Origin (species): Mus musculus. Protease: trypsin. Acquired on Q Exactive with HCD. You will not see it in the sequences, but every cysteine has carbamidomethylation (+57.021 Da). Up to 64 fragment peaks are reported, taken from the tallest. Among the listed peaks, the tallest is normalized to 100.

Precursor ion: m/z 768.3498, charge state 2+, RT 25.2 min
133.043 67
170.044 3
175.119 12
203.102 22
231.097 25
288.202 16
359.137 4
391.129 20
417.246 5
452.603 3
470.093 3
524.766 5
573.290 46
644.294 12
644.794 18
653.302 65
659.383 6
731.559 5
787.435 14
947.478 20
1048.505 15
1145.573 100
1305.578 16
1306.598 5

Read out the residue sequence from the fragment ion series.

Neutral mass 1534.685 Da (precursor m/z 768.3498, 2+).

In the y series, reading runs from the C-terminus and begins at water plus a proton (19.018):
y1 175.119: +156.101 = R
y2 288.202: +113.083 = L/I
y3 417.246: +129.044 = E
y ion 659.383: +242.137 = a gap, perhaps E + L/I, or K + N
y ion 787.435: +128.052 = Q
y ion 947.478: +160.043 = C(+57.02)
y ion 1145.573: +198.095 = a gap, perhaps P + T
Intact peptide (MH+) less the final y ion: 390.12 = a stretch that the mass alone does not identify

b series, reading in from the N-terminus, initial value a proton (1.007):
b2 231.097: +230.090 = a gap, perhaps E + T, or M + V
b3 391.129: +160.032 = C(+57.02)

These steps get as far as <230.090>C<198.095>CQ<242.137>ELR, leaving the gaps open. Each L may be isoleucine.

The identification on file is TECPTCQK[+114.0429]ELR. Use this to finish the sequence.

230.090 Da is TE, whose residues add up to 230.090.
198.095 Da is PT, whose residues add up to 198.100.
242.137 Da is K[+114.0429], whose residues add up to 242.138.
The peptide's calculated mass is 1534.687 Da.

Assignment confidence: firm, 99%
Annotated peaks: 1145.573 -> y8+ | 133.043 -> imm C(cam) | 653.302 -> y9++ | 573.290 -> y8++ | 231.097 -> b2+ | 203.102 -> a2+ | 391.129 -> b3+ | 947.478 -> y6+ | 644.794 -> y9-NH3++ | 1305.578 -> y9+ | 288.202 -> y2+ | 1048.505 -> y7+ | 787.435 -> y5+ | 644.294 -> y9-H2O++ | 175.119 -> y1+ | 659.383 -> y4+ | 524.766 -> y7++ | 417.246 -> y3+ | 359.137 -> int(CPT)